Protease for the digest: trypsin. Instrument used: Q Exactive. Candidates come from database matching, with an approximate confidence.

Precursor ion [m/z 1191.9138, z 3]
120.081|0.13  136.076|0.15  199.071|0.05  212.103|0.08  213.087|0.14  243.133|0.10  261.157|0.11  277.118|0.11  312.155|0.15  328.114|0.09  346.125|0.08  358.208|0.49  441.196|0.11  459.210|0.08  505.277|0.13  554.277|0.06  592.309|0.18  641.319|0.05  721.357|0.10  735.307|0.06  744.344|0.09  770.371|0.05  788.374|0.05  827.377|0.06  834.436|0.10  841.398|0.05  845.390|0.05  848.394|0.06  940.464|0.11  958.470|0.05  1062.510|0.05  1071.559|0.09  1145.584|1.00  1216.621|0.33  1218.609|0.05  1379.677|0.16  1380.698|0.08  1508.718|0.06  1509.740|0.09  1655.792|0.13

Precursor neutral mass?
Multiplying (m/z − 1.00728) by 3 gives a neutral mass of 3572.720 Da.

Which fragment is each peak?
261.16 y2 +NK, 358.21 y3 +P, 505.28 y4 +F, 592.31 y5 +S, 721.36 y6 +E, 834.44 y7 +L, 1145.58 y10 +PDV, 1216.62 y11 +A, 1379.68 y12 +Y, 1508.72 y13 +E, 1655.79 y14 +F, 346.13 b3 +ESE, 459.21 b4 +L, 744.34 b7 +EGV, 845.39 b8 +T, 958.47 b9 +L, 1071.56 b10 +L, 199.07 b2-H2O, 328.11 b3-H2O, 441.20 b4-H2O, 827.38 b8-H2O, 940.46 b9-H2O, 212.10 int(PN), 213.09 int(PD), 243.13 int(EL), 277.12 int(FE), 312.16 int(PDV), 641.32 int(PDVLES), 120.08 immonium F, 136.08 immonium Y

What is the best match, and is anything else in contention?
ESELEGVTLLGNQGTNYLFEYAPDVLESFPNK
How sure: 99%

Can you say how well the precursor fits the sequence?
The expected m/z is 1191.9139, making the error -0.1 ppm.

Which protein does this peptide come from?
NADPH-dependent 7-cyano-7-deazaguanine reductase (queF, O31678), residues 6 to 37.

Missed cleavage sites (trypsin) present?
No.